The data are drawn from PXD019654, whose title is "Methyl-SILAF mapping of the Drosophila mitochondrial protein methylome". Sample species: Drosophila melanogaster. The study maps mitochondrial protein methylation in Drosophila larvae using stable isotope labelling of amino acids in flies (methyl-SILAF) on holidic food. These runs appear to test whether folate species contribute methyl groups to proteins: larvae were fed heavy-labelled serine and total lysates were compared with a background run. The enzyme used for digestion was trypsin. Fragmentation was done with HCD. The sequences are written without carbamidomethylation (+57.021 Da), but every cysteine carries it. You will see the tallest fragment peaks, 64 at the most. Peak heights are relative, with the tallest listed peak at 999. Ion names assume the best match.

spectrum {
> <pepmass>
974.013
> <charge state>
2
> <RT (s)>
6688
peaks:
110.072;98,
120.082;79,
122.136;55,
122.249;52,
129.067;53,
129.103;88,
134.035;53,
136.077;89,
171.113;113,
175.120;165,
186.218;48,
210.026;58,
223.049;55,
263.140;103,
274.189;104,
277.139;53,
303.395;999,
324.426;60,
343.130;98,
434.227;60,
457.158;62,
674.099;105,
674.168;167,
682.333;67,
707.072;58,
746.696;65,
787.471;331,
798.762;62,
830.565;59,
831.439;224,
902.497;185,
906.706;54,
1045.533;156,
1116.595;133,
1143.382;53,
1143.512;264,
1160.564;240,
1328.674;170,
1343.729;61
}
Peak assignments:
- y1, 175.120
- y7, 787.471
- y8, 902.497
- y10, 1116.595
- y12, 1328.674
- b2, 263.140
- b7, 831.439
- b9, 1045.533
- b10, 1160.564
- GL internal, 171.113
- Y immonium, 136.077
Proposed peptides:
- VYVTRPDVDDSGLELLR: 90%
Modified residues: none
Calculated monoisotopic mass: 1946.0109 Da
Bonds covered: 6 of 16